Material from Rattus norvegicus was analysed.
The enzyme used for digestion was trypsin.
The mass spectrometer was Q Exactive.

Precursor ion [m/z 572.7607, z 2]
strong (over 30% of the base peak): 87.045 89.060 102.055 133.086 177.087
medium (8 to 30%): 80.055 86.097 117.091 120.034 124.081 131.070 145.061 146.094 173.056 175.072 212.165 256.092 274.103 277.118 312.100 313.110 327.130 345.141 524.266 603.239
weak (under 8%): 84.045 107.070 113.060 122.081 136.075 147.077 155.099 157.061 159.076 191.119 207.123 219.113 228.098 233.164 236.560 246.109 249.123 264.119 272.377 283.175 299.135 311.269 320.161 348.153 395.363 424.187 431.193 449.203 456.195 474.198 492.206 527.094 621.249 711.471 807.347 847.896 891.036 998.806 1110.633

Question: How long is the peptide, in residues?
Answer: 10 residues.

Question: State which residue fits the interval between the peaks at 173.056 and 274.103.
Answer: The spacing comes out at 101.047. That corresponds to threonine (T), residue mass 101.048.

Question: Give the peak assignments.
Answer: immonium E-H2O = 84.045, immonium L/I = 86.097, immonium E = 102.055, a1 = 145.061, y2-H2O = 159.076, b1 = 173.056, y2 = 177.087, a2 = 246.109, b2-H2O = 256.092, y3 = 264.119, b2 = 274.103, int(TAF) = 320.161, b3-H2O = 327.130, b3 = 345.141, int(AFE) = 348.153, int(FEF) = 424.187, int(TAFE) = 449.203, b4-H2O = 474.198, b4 = 492.206, y5 = 524.266, b5-H2O = 603.239, b5 = 621.249

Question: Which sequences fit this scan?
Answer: (+43.01)-ETAFEFLSSA (confidence 0.90)

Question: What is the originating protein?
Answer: Malate dehydrogenase, cytoplasmic (Mdh1, O88989), residues 325 to 334.